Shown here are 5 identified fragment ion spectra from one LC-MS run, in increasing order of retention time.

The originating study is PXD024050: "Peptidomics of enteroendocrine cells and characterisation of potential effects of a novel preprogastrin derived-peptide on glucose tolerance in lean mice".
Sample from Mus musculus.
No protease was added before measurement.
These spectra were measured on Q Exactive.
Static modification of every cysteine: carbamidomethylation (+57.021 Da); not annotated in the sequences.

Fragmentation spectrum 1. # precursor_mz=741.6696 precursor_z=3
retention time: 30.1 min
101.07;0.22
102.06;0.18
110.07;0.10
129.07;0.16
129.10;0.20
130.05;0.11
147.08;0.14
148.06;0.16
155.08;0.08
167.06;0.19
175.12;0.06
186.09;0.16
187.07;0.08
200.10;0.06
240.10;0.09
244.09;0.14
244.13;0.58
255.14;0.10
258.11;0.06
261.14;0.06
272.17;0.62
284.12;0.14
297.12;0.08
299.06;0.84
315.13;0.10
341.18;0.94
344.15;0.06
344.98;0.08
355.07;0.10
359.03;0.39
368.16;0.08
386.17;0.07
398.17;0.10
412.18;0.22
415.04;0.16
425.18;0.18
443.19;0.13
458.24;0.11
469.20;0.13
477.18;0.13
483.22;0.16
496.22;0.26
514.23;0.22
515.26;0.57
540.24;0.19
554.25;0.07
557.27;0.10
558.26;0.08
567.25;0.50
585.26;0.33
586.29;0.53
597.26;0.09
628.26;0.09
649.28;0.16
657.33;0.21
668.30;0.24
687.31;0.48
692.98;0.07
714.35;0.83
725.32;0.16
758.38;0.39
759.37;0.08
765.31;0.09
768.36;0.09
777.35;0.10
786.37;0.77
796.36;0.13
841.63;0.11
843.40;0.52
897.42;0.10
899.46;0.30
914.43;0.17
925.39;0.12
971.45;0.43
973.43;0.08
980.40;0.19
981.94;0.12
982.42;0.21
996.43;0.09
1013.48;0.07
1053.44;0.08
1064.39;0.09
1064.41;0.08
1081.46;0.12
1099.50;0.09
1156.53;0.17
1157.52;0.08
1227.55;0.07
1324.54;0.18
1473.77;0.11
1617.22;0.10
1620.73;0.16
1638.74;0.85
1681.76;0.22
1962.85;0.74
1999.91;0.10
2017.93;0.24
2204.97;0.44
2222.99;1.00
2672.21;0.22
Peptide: ETRDGQVINETSQHHDDLE
Reliability: 99%
Not ruled out: none
Explained peaks:
101.07 imm. Q
102.06 a(1)
110.07 imm. H
130.05 y(1)-18
148.06 y(1)
261.14 y(2)
344.15 b(6)(2+)
628.26 y(5)
687.31 b(6)
758.38 a(7)
765.31 y(6)
768.36 b(7)-18
786.37 b(7)
899.46 b(8)
980.40 y(8)
981.94 b(17)(2+)
1064.41 y(9)-17
1081.46 y(9)
1324.54 y(11)
1962.85 b(17)
2222.99 p

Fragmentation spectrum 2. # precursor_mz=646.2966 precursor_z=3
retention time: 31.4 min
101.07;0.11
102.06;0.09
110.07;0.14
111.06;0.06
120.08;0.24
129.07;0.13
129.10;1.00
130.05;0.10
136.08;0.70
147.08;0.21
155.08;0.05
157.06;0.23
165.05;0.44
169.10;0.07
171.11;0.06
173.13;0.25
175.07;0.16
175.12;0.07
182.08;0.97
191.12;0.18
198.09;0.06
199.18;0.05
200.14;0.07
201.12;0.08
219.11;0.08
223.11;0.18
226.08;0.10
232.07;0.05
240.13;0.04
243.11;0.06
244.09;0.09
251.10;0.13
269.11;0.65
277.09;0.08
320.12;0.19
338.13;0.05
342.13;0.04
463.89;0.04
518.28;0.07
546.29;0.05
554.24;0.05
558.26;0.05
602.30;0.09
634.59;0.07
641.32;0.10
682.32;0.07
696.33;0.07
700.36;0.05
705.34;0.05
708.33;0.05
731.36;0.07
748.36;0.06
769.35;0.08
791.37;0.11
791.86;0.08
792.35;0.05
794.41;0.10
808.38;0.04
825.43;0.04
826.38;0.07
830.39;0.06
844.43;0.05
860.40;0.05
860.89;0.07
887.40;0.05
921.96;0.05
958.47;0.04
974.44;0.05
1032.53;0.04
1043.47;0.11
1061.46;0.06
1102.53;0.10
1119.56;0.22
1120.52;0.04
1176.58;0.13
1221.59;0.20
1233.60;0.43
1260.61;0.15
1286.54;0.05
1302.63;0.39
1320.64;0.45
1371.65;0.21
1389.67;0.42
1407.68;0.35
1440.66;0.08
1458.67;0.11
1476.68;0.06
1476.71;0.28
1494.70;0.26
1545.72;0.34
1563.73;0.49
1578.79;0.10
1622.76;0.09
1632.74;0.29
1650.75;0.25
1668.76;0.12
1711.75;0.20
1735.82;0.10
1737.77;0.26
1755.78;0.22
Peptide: FAKPRNQGGYGGSSSSSSY
Reliability: 99%
Not ruled out: none
Explained peaks:
101.07 imm. Q
120.08 imm. F
136.08 imm. Y
147.08 int. SS-28
157.06 int. SS-18
175.07 int. SS
182.08 y(1)
191.12 a(2)
200.14 int. AK
219.11 b(2)
243.11 int. NQ
251.10 y(2)-18
269.11 y(2)
338.13 y(3)-18
791.37 b(16)(2+)
825.43 b(7)-17
826.38 b(17)-17(2+)
1102.53 b(10)-17
1119.56 b(10)
1176.58 b(11)
1233.60 b(12)
1302.63 b(13)-18
1320.64 b(13)
1389.67 b(14)-18
1407.68 b(14)
1476.71 b(15)-18
1494.70 b(15)
1563.73 b(16)-18
1650.75 b(17)-18
1668.76 b(17)
1737.77 b(18)-18
1755.78 b(18)

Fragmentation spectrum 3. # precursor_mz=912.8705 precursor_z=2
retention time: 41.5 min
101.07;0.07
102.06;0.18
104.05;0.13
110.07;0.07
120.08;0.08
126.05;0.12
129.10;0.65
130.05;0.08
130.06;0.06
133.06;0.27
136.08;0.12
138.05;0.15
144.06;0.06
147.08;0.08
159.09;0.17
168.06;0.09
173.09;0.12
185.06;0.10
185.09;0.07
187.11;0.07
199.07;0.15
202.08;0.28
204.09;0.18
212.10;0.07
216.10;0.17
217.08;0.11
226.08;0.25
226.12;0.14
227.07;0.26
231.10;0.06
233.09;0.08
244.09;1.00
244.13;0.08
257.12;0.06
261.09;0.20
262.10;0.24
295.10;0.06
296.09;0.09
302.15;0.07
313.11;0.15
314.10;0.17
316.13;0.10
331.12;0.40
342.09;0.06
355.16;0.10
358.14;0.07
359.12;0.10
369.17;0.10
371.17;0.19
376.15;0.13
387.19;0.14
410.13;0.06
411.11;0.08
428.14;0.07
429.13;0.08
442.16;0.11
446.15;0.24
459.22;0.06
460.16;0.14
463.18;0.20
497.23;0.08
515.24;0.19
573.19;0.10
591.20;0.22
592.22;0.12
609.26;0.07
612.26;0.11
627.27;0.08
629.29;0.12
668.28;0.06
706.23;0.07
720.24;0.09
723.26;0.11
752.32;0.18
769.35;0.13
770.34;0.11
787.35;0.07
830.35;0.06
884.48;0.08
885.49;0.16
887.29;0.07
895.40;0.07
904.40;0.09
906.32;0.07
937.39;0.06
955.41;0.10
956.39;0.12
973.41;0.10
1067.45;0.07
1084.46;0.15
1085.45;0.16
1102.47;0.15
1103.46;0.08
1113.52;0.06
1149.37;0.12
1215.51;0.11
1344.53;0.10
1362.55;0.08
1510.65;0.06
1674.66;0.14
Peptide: (ac)-TKDQNGTWEMESNEN
Reliability: 98%
Not ruled out: none
Explained peaks:
101.07 imm. Q
102.06 imm. E
104.05 imm. M
133.06 y(1)
144.06 b(1)
159.09 imm. W
244.09 y(2)-18
262.10 y(2)
313.11 int. ESN-18
331.12 int. ESN
358.14 y(3)-18
359.12 y(3)-17
369.17 b(3)-18
376.15 y(3)
387.19 b(3)
446.15 y(4)-17
460.16 int. ESNE
463.18 y(4)
497.23 b(4)-18
515.24 b(4)
592.22 y(5)
612.26 b(5)-17
629.29 b(5)
668.28 b(6)-18
706.23 y(6)-17
723.26 y(6)
769.35 b(7)-18
770.34 b(7)-17
787.35 b(7)
955.41 b(8)-18
956.39 b(8)-17
973.41 b(8)
1084.46 b(9)-18
1085.45 b(9)-17
1102.47 b(9)
1215.51 b(10)-18
1344.53 b(11)-18
1362.55 b(11)
1674.66 b(14)-18

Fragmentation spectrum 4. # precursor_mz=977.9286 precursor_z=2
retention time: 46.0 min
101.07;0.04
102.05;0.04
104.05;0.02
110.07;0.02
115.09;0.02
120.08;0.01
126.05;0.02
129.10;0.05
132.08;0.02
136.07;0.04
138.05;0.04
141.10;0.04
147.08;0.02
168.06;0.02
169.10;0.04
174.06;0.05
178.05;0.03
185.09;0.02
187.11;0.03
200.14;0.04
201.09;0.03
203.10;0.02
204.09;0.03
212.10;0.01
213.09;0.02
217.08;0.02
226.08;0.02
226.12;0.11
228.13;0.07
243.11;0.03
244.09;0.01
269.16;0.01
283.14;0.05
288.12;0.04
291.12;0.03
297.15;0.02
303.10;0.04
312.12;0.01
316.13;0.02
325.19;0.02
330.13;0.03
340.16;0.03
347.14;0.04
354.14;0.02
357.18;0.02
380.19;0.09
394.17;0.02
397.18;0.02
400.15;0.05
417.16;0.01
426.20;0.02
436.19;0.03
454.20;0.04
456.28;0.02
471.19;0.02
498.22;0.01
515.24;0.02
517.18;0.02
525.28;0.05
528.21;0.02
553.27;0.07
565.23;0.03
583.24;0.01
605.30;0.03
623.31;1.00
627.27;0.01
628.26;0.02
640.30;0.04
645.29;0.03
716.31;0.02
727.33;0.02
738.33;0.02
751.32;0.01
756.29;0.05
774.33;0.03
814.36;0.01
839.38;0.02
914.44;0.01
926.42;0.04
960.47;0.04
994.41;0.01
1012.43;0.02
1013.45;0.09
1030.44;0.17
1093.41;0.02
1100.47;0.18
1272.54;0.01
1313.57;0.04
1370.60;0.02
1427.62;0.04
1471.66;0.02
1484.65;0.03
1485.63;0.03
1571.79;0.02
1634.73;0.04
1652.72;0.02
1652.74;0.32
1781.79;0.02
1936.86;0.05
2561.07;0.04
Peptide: (ac)-MEPAGGGGGVSSSTDPRSTY
Reliability: 99%
Not ruled out: none
Explained peaks:
102.05 imm. E
104.05 imm. M
136.07 imm. Y
141.10 int. PA-28
169.10 int. PA
174.06 b(1)
185.09 int. DP-28
187.11 int. VS
213.09 int. DP
217.08 int. TD
226.12 int. PAG
243.11 int. AGGG
283.14 int. PAGG
303.10 b(2)
340.16 int. PAGGG
397.18 int. PAGGGG
400.15 b(3)
471.19 b(4)
528.21 b(5)
605.30 y(5)-18
623.31 y(5)
738.33 y(6)
756.29 b(9)
839.38 y(7)
926.42 y(8)
1013.45 y(9)
1100.47 y(10)
1313.57 y(13)
1370.60 y(14)
1427.62 y(15)
1484.65 y(16)
1634.73 y(18)-18
1652.74 y(18)
1781.79 y(19)

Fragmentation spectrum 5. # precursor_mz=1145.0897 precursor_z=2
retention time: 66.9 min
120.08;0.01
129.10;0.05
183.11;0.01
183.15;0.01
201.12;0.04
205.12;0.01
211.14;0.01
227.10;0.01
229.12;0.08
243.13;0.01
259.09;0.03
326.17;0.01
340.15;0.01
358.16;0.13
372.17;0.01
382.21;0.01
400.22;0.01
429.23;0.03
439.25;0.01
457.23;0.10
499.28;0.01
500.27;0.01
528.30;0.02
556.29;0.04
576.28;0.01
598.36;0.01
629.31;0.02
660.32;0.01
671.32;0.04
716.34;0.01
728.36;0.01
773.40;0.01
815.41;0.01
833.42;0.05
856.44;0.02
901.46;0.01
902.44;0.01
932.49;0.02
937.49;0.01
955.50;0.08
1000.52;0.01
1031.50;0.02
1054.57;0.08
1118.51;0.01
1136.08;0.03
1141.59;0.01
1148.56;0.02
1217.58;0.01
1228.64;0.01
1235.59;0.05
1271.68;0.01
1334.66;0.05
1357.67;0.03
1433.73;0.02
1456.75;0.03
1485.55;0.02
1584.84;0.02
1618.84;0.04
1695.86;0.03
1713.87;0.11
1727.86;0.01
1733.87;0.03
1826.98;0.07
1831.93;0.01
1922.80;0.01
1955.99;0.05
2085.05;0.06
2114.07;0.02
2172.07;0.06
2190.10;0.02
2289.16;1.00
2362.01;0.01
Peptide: VEEVVDGKVVSSEVKEIEESV
Reliability: 99%
Not ruled out: none
Explained peaks:
201.12 a(2)
205.12 y(2)
229.12 b(2)
243.13 int. EI
259.09 int. EE
340.15 b(3)-18
358.16 b(3)
372.17 int. EIE
400.22 int. VDGK
429.23 a(4)
457.23 b(4)
528.30 a(5)
556.29 b(5)
576.28 y(5)
671.32 b(6)
815.41 y(7)-18
833.42 y(7)
856.44 b(8)
932.49 y(8)
937.49 b(9)-18
955.50 b(9)
1054.57 b(10)
1136.08 p-18(2+)
1141.59 b(11)
1148.56 y(10)
1217.58 y(11)-18
1228.64 b(12)
1235.59 y(11)
1334.66 y(12)
1357.67 b(13)
1433.73 y(13)
1456.75 b(14)
1584.84 b(15)
1618.84 y(15)
1695.86 b(16)-18
1713.87 b(16)
1733.87 y(16)
1826.98 b(17)
1955.99 b(18)
2085.05 b(19)
2172.07 b(20)
2190.10 y(20)
2289.16 p